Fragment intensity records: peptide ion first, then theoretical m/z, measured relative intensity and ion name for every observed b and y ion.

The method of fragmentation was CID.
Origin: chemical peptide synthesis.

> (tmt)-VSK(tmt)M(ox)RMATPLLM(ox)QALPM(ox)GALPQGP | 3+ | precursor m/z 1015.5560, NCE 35
398.20 | 12.0 y4; 511.29 | 1.0 y5; 639.35 | 1.0 y7; 690.40 | 3.0 b8 2+; 795.47 | 3.0 b10 2+;
852.01 | 3.0 b11 2+; 883.43 | 30.0 y9; 925.53 | 5.0 b12 2+; 989.56 | 2.0 b13 2+; 996.52 | 2.0 y10;
1025.07 | 4.0 b14 2+; 1067.56 | 1.0 y11; 1081.62 | 49.0 b15 2+; 1130.14 | 1.0 b16 2+; 1203.66 | 2.0 b17 2+;
1232.17 | 1.0 b18 2+; 1267.69 | 14.0 b19 2+; 1278.74 | 1.0 b7; 1324.23 | 100.0 b20 2+; 1436.79 | 1.0 b22 2+

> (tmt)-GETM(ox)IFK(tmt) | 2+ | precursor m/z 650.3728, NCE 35
287.19 | 25.0 b1; 376.28 | 72.0 y1; 416.23 | 84.0 b2; 507.28 | 7.0 y6 2+; 517.28 | 38.0 b3;
523.34 | 100.0 y2; 664.32 | 20.0 b4; 777.40 | 74.0 b5; 783.46 | 17.0 y4; 884.51 | 44.0 y5;
924.47 | 37.0 b6; 1013.55 | 6.0 y6

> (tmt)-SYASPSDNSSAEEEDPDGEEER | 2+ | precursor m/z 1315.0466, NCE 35
433.20 | 2.0 y3; 480.27 | 4.0 b2; 551.30 | 8.0 b3; 619.27 | 48.0 y5; 638.33 | 11.0 b4;
734.30 | 1.0 y6; 822.42 | 2.0 b6; 831.35 | 100.0 y7; 937.45 | 35.0 b7; 946.37 | 5.0 y8;
947.86 | 1.0 y17 2+; 1051.49 | 4.0 b8; 1075.42 | 4.0 y9; 1138.52 | 4.0 b9; 1204.46 | 5.0 y10;
1225.55 | 3.0 b10; 1296.59 | 2.0 b11; 1333.50 | 1.0 y11; 1404.54 | 2.0 y12; 1425.63 | 8.0 b12;
1491.57 | 2.0 y13; 1554.68 | 6.0 b13; 1578.60 | 2.0 y14; 1683.72 | 7.0 b14; 1692.65 | 18.0 y15;
1798.75 | 74.0 b15; 1894.71 | 1.0 y17; 1991.76 | 7.0 y18

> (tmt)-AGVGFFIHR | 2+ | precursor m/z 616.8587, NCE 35
175.12 | 11.0 y1; 286.67 | 1.0 y4 2+; 301.21 | 17.0 b1; 312.18 | 6.0 y2; 358.23 | 18.0 b2;
360.20 | 1.0 y5 2+; 388.71 | 3.0 y6 2+; 425.26 | 6.0 y3; 457.30 | 24.0 b3; 466.76 | 2.0 y8 2+;
514.32 | 13.0 b4; 529.80 | 23.0 b8 2+; 572.33 | 34.0 y4; 661.39 | 52.0 b5; 719.40 | 7.0 y5;
776.42 | 45.0 y6; 808.46 | 68.0 b6; 875.49 | 13.0 y7; 921.54 | 100.0 b7; 932.51 | 44.0 y8;
1058.60 | 89.0 b8

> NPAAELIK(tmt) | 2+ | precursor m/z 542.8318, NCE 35
212.10 | 6.0 b2; 283.14 | 9.0 b3; 354.18 | 14.0 b4; 376.28 | 100.0 y1; 401.77 | 1.0 y5 2+;
437.28 | 1.0 y6 2+; 483.22 | 24.0 b5; 485.81 | 8.0 y7 2+; 489.36 | 84.0 y2; 596.30 | 54.0 b6;
602.44 | 28.0 y3; 709.39 | 53.0 b7; 731.49 | 31.0 y4; 802.52 | 20.0 y5; 873.56 | 2.0 y6

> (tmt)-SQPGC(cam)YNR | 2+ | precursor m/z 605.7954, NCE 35
175.12 | 6.0 y1; 289.16 | 9.0 y2; 317.20 | 28.0 b1; 335.14 | 2.0 y5 2+; 445.26 | 87.0 b2;
447.70 | 6.0 y7 2+; 452.23 | 6.0 y3; 542.31 | 7.0 b3; 599.34 | 13.0 b4; 612.26 | 2.0 y4;
669.28 | 11.0 y5; 759.37 | 36.0 b5; 766.33 | 100.0 y6; 894.39 | 25.0 y7; 922.43 | 19.0 b6;
1036.47 | 30.0 b7

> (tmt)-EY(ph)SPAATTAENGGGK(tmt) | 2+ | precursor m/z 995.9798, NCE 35
359.21 | 16.0 b1; 376.28 | 10.0 y1; 433.30 | 14.0 y2; 490.32 | 16.0 y3; 547.34 | 46.0 y4;
602.24 | 32.0 b2; 603.32 | 4.0 y11 2+; 651.85 | 2.0 y12 2+; 661.38 | 100.0 y5; 689.27 | 50.0 b3;
786.33 | 6.0 b4; 790.43 | 41.0 y6; 816.88 | 2.0 y14 2+; 857.36 | 79.0 b5; 861.46 | 60.0 y7;
928.40 | 86.0 b6; 962.51 | 67.0 y8; 1029.45 | 6.0 b7; 1063.56 | 77.0 y9; 1130.50 | 2.0 b8;
1134.60 | 71.0 y10; 1201.53 | 7.0 b9; 1205.63 | 11.0 y11; 1302.69 | 94.0 y12; 1330.58 | 52.0 b10;
1389.72 | 26.0 y13; 1444.62 | 23.0 b11; 1501.64 | 9.0 b12; 1558.66 | 8.0 b13; 1615.68 | 11.0 b14;
1632.75 | 12.0 y14

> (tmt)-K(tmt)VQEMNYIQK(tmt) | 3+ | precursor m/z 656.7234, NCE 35
294.22 | 2.9 b1 2+; 343.75 | 5.7 b2 2+; 376.28 | 45.7 y1; 407.78 | 11.4 b3 2+; 472.30 | 48.6 b4 2+;
504.33 | 65.7 y2; 513.29 | 8.6 y6 2+; 537.82 | 37.1 b5 2+; 577.81 | 8.6 y7 2+; 587.43 | 20.0 b1;
594.84 | 97.1 b6 2+; 617.42 | 51.4 y3; 641.84 | 37.1 y8 2+; 676.38 | 100.0 b7 2+; 686.50 | 2.9 b2;
691.37 | 2.9 y9 2+; 732.92 | 45.7 b8 2+; 780.48 | 17.1 y4; 796.95 | 31.4 b9 2+; 814.56 | 5.7 b3;
894.52 | 14.3 y5; 943.60 | 2.9 b4; 1025.57 | 8.6 y6; 1074.64 | 5.7 b5; 1154.61 | 14.3 y7;
1188.68 | 2.9 b6

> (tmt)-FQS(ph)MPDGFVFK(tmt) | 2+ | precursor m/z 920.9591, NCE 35
376.28 | 69.0 y1; 377.24 | 22.0 b1; 505.30 | 50.0 b2; 523.34 | 16.0 y2; 622.41 | 7.0 y3;
668.81 | 1.0 y9 2+; 732.84 | 7.0 y10 2+; 769.48 | 4.0 y4; 803.34 | 5.0 b4; 826.50 | 100.0 y5;
900.39 | 3.0 b5; 941.53 | 3.0 y6; 1015.42 | 28.0 b6; 1038.58 | 50.0 y7; 1169.62 | 30.0 y8;
1219.51 | 2.0 b8; 1318.57 | 5.0 b9; 1336.62 | 3.0 y9; 1465.64 | 4.0 b10

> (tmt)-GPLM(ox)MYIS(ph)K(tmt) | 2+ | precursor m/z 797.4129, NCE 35
287.19 | 7.0 b1; 376.28 | 100.0 y1; 384.24 | 1.0 b2; 475.73 | 1.0 y5 2+; 497.33 | 17.0 b3;
543.27 | 15.0 y2; 549.25 | 7.0 y6 2+; 605.79 | 5.0 y7 2+; 644.36 | 13.0 b4; 654.32 | 7.0 y8 2+;
656.36 | 10.0 y3; 775.40 | 58.0 b5; 819.42 | 9.0 y4; 938.47 | 14.0 b6; 950.46 | 12.0 y5;
1051.55 | 16.0 b7; 1097.50 | 2.0 y6; 1210.58 | 2.0 y7; 1218.55 | 13.0 b8; 1307.63 | 8.0 y8

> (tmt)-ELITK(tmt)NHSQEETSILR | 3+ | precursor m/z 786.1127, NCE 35
288.20 | 5.9 y2; 359.21 | 23.5 b1; 401.29 | 11.8 y3; 472.30 | 23.5 b2; 488.32 | 11.8 y4;
522.35 | 29.4 b5 2+; 579.37 | 35.3 b6 2+; 585.38 | 23.5 b3; 589.37 | 64.7 y5; 600.30 | 5.9 y10 2+;
647.90 | 70.6 b7 2+; 686.43 | 17.7 b4; 691.41 | 47.1 b8 2+; 718.41 | 52.9 y6; 755.44 | 58.8 b9 2+;
819.96 | 23.5 b10 2+; 835.95 | 17.7 y12 2+; 847.45 | 23.5 y7; 884.49 | 47.1 b11 2+; 886.48 | 64.7 y13 2+;
935.01 | 5.9 b12 2+; 943.02 | 47.1 y14 2+; 975.51 | 17.7 y8; 978.53 | 23.5 b13 2+; 999.56 | 52.9 y15 2+;
1035.07 | 11.8 b14 2+; 1062.54 | 47.1 y9; 1091.61 | 100.0 b15 2+; 1157.73 | 11.8 b6; 1199.60 | 17.7 y10;
1313.64 | 11.8 y11

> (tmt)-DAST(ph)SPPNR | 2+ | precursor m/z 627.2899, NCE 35
345.20 | 10.0 b1; 376.16 | 6.0 y6 2+; 386.21 | 3.0 y3; 416.23 | 6.0 b2; 483.27 | 69.0 y4;
503.27 | 4.0 b3; 570.30 | 100.0 y5; 684.28 | 6.0 b4; 771.31 | 6.0 b5; 838.35 | 1.0 y7;
868.37 | 2.0 b6; 909.38 | 6.0 y8; 1079.46 | 3.0 b8

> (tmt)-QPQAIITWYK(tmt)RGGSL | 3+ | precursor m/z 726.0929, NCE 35
358.23 | 14.0 b1; 423.77 | 1.0 y6 2+; 489.28 | 2.0 y5; 505.30 | 2.0 y7 2+; 583.34 | 3.0 b3;
598.34 | 2.0 y8 2+; 648.87 | 4.0 y9 2+; 654.38 | 10.0 b4; 705.41 | 9.0 y10 2+; 761.95 | 2.0 y11 2+;
767.46 | 7.0 b5; 797.47 | 3.0 y12 2+; 844.50 | 5.0 b10 2+; 846.54 | 2.0 y6; 861.50 | 4.0 y13 2+;
880.55 | 3.0 b6; 910.03 | 100.0 y14 2+; 922.55 | 1.0 b11 2+; 981.59 | 3.0 b7; 1009.60 | 26.0 y7;
1195.68 | 2.0 y8; 1296.73 | 4.0 y9; 1409.81 | 1.0 y10